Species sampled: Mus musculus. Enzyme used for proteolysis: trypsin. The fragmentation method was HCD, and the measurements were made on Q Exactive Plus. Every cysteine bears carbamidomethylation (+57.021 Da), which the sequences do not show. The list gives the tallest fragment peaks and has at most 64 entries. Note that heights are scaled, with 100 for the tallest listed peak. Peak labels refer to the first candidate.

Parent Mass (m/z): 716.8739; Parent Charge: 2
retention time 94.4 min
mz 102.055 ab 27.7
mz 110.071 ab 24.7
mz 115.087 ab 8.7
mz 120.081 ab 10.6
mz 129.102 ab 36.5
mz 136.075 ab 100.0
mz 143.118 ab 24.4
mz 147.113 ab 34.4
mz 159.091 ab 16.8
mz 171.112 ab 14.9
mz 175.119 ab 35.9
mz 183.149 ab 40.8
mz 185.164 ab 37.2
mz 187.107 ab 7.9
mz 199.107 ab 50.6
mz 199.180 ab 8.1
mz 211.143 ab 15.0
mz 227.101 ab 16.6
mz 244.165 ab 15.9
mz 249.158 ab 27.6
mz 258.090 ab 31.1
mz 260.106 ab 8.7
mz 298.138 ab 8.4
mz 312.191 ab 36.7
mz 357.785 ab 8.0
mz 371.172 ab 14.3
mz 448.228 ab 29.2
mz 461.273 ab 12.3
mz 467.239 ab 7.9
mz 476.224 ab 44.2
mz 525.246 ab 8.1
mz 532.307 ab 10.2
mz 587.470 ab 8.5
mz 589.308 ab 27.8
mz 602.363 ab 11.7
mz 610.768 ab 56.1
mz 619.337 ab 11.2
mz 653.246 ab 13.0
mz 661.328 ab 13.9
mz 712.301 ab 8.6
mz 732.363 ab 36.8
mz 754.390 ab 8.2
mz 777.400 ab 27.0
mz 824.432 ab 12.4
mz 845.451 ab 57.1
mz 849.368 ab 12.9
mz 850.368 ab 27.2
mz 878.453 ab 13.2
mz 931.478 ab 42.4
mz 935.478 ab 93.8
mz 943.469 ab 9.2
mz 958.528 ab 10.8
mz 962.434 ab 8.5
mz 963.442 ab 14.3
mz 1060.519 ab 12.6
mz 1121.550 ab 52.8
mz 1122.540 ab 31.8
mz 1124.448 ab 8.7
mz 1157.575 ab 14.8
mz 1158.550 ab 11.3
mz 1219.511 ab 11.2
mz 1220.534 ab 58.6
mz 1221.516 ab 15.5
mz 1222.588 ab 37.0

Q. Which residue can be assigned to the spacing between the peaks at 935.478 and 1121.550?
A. Observed difference: 186.072. Matching residue: tryptophan (W). Residue mass: 186.079.

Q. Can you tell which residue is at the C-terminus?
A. Lysine (K).

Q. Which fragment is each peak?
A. 147.113 y1 | 461.273 y5 | 532.307 y6 | 619.337 y7 | 777.400 y9 | 878.453 y10 | 935.478 y11 | 1121.550 y12 | 1222.588 y13 | 211.143 b2 | 312.191 b3 | 129.102 y1-H2O | 183.149 a2 | 159.091 immonium W

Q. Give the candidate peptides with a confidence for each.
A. LPTWGTGTSAGSGLK
Probability: 99%

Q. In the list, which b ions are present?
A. b2 and b3.

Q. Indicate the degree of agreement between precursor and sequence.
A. Theory gives m/z 716.8752; the error is then -1.8 ppm.

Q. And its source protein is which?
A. Period circadian protein homolog 1 (Per1, O35973), residues 275 to 289.